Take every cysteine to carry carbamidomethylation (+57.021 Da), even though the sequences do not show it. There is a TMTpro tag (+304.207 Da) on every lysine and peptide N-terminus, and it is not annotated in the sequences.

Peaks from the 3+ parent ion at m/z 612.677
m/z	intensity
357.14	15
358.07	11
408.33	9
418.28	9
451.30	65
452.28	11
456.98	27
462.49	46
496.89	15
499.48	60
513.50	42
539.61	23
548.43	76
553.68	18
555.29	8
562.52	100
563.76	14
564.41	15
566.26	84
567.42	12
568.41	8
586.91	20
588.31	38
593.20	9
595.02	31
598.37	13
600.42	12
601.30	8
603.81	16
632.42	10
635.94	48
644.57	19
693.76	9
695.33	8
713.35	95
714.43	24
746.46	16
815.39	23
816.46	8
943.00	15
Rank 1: LTLNS[+79.9663]PIFDK, probability 99%
Modifications: phosphorylation on S5 | Formula: C69[13C]14H137N14[15N]4O25P | Calculated monoisotopic mass: 1835.0091 Da | Protein's organism: Mus musculus | Precursor neutral mass: 1835.009 Da | Order not fixed by the main ion series: T2-L3, P6-I7
Peak assignments: y1 +K at 451.30, y2 +D at 566.26, y3 +F at 713.35, y3(2+) at 357.14, y5(2+) +PI at 462.49, b1 +L at 418.28, b3 +TL at 632.42, b4 +N at 746.46, b7(2+) +S[+79.9663]PI at 562.52, b8(2+) +F at 635.94, b9(2+) +D at 693.76, y3-H2O at 695.33, b5-H3PO4 at 815.39, b5-H3PO4(2+) at 408.33, b7-H3PO4(2+) at 513.50, b8-H3PO4(2+) at 586.91, b9-H3PO4(2+) at 644.57, b6-H2O(2+) or y6-H3PO4(2+) at 496.89, y1 13C at 452.28, y2 13C at 567.42, y3 13C at 714.43, b5-H3PO4 13C at 816.46

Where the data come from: The sample material stems from Mus musculus. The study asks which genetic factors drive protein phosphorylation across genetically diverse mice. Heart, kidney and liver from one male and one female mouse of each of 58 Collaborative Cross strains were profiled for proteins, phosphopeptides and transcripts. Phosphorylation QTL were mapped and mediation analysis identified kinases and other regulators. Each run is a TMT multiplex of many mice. The sample: strain: Collaborative Cross strains (mixed in multiplex); material: kidney; treatment: fasted 6 hours; extract: Fe-NTA phosphopeptide enrichment; multiplexed samples: male and female mice of 58 Collaborative Cross strains plus pooled reference. Digestion of the proteins employed Lys-C. The peptide ions were fragmented by CID. Fragment tolerance: 0.5 m/z.